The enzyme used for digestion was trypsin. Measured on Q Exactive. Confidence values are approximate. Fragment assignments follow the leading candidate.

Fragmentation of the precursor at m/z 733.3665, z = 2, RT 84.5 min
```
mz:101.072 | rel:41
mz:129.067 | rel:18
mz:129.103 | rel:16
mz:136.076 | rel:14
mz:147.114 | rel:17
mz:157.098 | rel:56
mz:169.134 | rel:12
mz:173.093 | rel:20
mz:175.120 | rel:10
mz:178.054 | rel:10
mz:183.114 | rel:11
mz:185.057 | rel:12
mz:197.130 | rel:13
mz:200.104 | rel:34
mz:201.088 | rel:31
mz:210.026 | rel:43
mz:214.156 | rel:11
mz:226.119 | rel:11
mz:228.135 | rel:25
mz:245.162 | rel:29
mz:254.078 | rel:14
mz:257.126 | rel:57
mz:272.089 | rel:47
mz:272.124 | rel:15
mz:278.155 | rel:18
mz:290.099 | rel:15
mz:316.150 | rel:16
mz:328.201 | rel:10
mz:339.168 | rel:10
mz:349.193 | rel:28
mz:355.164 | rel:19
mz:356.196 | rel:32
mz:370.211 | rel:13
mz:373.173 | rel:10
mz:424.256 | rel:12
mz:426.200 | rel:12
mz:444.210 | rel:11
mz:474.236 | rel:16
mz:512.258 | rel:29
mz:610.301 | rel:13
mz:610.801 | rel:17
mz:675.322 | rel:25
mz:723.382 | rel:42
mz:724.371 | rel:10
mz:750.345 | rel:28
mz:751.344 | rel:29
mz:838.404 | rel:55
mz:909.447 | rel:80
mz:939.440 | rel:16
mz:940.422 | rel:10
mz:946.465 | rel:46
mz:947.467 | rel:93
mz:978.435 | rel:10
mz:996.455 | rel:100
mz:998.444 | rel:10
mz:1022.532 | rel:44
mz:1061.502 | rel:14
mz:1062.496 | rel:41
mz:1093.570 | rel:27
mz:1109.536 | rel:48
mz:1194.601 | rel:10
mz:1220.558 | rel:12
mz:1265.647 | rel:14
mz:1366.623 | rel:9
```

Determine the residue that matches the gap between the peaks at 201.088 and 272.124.
The peaks are 71.036 apart, matching alanine (A) with residue mass 71.037.

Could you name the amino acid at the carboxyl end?
R = arginine.

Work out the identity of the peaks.
| m/z | ion |
|---|---|
| 175.12 | y1 +R |
| 723.38 | y7 |
| 838.40 | y8 +D |
| 909.45 | y9 +A |
| 1022.53 | y10 +L |
| 1093.57 | y11 +A |
| 1265.65 | y13 +AT |
| 201.09 | b2 +AE |
| 272.12 | b3 +A |
| 373.17 | b4 +T |
| 444.21 | b5 +A |
| 355.16 | b4-H2O |
| 426.20 | b5-H2O |
| 173.09 | a2 |
| 724.37 | precursor-H2O^2 |

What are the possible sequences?
1) AEATALADGSVFTGR, 0.99
Likely co-fragmented peptide: VGAQLGTYYYAMK, charge 2, m/z 732.86; its peaks: y1 147.11, b2 157.10, b3 228.14, y2 278.16, y3 349.19, b4 356.20, y4 512.26, y5 675.32, y8 996.46, y9 1109.54